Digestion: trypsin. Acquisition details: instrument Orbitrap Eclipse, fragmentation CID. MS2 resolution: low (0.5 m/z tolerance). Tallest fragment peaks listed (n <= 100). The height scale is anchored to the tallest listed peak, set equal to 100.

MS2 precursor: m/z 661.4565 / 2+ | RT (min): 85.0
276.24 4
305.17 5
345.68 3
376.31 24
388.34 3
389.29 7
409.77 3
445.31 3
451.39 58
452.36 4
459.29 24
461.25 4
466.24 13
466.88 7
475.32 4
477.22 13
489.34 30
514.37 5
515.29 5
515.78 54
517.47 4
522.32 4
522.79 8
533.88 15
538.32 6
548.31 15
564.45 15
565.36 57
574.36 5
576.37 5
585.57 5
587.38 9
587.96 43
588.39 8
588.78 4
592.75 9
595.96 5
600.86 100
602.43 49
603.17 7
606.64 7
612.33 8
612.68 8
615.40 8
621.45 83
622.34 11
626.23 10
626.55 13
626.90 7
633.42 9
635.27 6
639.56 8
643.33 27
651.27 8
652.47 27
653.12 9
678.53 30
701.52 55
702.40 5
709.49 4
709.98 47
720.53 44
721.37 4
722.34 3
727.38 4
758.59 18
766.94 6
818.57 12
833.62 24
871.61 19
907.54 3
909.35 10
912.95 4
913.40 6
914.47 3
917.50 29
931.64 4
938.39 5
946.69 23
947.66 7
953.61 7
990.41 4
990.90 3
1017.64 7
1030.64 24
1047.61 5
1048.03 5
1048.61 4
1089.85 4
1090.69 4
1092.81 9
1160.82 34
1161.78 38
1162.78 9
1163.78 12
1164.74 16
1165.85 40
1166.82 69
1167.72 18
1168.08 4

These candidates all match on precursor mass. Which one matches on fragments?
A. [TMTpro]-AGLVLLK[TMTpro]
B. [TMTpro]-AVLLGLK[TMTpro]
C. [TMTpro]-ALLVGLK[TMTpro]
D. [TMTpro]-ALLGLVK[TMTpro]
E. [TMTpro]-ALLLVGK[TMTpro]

Answer: C
The matched b and y ions number 8 for A, 10 for B, 12 for C, 8 for D and 8 for E.

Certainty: confident
Matched peaks: 621.45 = y3; 451.39 = y1; 701.52 = b4; 602.43 = b3; 720.53 = y4; 489.34 = b2; 652.47 = prec-H2O++; 376.31 = b1; 833.62 = y5; 946.69 = y6; 871.61 = b6; 758.59 = b5; 564.45 = y2; 622.34 = y3 13C; 947.66 = y6 13C; 702.40 = b4 13C; 574.36 = a3; 452.36 = y1 13C; 721.37 = y4 13C